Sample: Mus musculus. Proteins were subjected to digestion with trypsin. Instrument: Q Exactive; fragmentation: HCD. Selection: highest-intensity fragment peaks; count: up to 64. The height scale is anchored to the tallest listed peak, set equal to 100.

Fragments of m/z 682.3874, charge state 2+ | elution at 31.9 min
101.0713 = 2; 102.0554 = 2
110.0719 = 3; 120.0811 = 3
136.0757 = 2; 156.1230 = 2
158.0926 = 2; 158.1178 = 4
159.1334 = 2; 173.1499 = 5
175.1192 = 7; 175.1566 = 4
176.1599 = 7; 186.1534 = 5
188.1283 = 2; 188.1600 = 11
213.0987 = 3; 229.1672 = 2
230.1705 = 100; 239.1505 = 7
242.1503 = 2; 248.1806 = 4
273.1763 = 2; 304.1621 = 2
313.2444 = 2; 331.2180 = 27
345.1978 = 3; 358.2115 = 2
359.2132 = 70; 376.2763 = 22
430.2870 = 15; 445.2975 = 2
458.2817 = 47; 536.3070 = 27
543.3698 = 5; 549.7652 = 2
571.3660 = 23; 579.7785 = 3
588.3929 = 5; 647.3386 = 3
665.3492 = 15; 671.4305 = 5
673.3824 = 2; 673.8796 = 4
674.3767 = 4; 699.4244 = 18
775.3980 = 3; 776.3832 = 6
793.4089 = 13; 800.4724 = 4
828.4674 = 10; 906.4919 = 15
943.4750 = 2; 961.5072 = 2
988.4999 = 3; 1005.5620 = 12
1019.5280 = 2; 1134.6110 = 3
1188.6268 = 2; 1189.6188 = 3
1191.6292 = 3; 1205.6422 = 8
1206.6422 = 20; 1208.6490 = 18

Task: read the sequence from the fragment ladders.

Precursor m/z 682.3874 at 2+ works out to 1362.760 Da neutral mass.

y ladder (C-terminus first), start = water + proton (19.018):
y1 376.2763: +357.2585 = K(+229.16)
y2 536.3070: +160.0307 = C(+57.02)
y3 665.3492: +129.0422 = E
y4 793.4089: +128.0597 = Q
y5 906.4919: +113.0830 = L/I
y6 1005.5620: +99.0701 = V
From: last y ion; to: whole peptide (MH+); difference: 358.21 = E with the terminal +229.16

b ions read from the N-terminal end; the starting point is a proton (1.007):
b1 359.2132: +358.2059 = E with the terminal +229.16
b2 458.2817: +99.0685 = V
b3 571.3660: +113.0843 = L/I
b4 699.4244: +128.0584 = Q
b5 828.4674: +129.0430 = E
b6 988.4999: +160.0325 = C(+57.02)
From the last b ion up to MH+ less water: 357.26 = K(+229.16)

Answer: the peptide is (tmt)-EVLQEC(cam)K(tmt), with calculated mass 1362.758 Da. These steps cannot tell L from I.

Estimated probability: 0.99
Assigned peaks:
* 101.0713 = Q immonium
* 102.0554 = E immonium
* 230.1705 = cleaved tag
* 242.1503 = int. LQ
* 331.2180 = a1+
* 359.2132 = b1+
* 376.2763 = y1+
* 430.2870 = a2+
* 458.2817 = b2+
* 536.3070 = y2+
* 543.3698 = a3+
* 571.3660 = b3+
* 647.3386 = y3-H2O+
* 665.3492 = y3+
* 671.4305 = a4+
* 673.3824 = precursor-H2O++
* 673.8796 = precursor-NH3++
* 674.3767 = precursor-NH3++ 13C
* 699.4244 = b4+
* 775.3980 = y4-H2O+
* 776.3832 = y4-NH3+
* 793.4089 = y4+
* 800.4724 = a5+
* 828.4674 = b5+
* 906.4919 = y5+
* 988.4999 = b6+
* 1005.5620 = y6+